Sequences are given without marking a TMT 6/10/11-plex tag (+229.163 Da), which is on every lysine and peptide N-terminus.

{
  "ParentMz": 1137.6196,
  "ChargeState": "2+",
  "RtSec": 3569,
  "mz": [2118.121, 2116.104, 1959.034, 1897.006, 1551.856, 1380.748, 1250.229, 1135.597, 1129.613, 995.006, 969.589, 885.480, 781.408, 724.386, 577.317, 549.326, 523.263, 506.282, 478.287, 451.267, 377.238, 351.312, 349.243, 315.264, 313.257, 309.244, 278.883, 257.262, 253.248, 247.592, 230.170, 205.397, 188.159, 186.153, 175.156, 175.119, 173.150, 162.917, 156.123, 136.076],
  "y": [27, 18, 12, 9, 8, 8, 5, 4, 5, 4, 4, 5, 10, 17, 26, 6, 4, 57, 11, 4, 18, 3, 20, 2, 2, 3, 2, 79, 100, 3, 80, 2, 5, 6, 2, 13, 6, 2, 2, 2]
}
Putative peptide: FEAFGLSENKNQYLR (prob. 0.99)
Monoisotopic mass: 2273.2210 Da; Intensity explained: 46%; Bonds covered: 8 of 14
Marked peaks: 175.12 -> y1; 451.27 -> y3; 1380.75 -> y9; 377.24 -> b1; 506.28 -> b2; 577.32 -> b3; 724.39 -> b4; 781.41 -> b5; 349.24 -> a1; 478.29 -> a2; 549.33 -> a3; 136.08 -> imm. Y; 230.17 -> cleaved tag

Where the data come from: Sampled organism(s): Lathyrus oleraceus subsp. oleraceus. Sample details: material: seed protein isolate. Enzymatic digestion was performed using trypsin. Spectra from Q Exactive.